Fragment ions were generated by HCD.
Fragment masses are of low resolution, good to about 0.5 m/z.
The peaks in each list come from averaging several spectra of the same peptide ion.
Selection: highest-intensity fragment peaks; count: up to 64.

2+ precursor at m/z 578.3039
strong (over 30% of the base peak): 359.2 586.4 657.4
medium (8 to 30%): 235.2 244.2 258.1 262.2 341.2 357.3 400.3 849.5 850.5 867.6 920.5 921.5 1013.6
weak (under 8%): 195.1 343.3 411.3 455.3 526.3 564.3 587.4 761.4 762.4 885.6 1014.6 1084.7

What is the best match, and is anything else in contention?
* AAEQVALNPDK | confident, 99%

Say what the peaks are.
y2 (262.2), y3 (359.2), y5 (586.4), y6 (657.4), y9 (1013.6), y10 (1084.7), b4 (400.3), y3-18 (341.2), y4-18 (455.3), y8-17 (867.6), a3 or y2-18 (244.2), y5 M+1 (587.4), y9 M+1 (1014.6)

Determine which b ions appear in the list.
b4.